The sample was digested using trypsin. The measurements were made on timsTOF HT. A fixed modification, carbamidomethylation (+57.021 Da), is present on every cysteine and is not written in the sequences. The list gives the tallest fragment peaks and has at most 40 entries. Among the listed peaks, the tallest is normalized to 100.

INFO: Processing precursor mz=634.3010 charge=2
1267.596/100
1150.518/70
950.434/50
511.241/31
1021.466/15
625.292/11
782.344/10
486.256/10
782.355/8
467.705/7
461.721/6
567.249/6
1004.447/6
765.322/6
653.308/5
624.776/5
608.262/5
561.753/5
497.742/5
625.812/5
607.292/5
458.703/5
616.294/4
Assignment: KSGHENEPAAEV (strong)
Modifications: none | Calculated mass: 1266.5840 Da | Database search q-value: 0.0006 | Order not shown by the fragments: K1-N6, P8-A9
Labelled peaks:
1267.596/100 [p]
1150.518/70 [b11]
950.434/50 [b9]
511.241/31 [b10++]
1021.466/15 [b10]
625.292/11 [p-H2O++]
782.344/10 [b7]
486.256/10 [y5]
782.355/8 [unknown]
467.705/7 [unknown]
461.721/6 [unknown]
567.249/6 [b11-NH3++]
1004.447/6 [b10-NH3]
765.322/6 [b7-NH3]
653.308/5 [b6]
624.776/5 [unknown]
608.262/5 [unknown]
561.753/5 [unknown]
497.742/5 [unknown]
625.812/5 [unknown]
607.292/5 [unknown]
458.703/5 [unknown]
616.294/4 [unknown]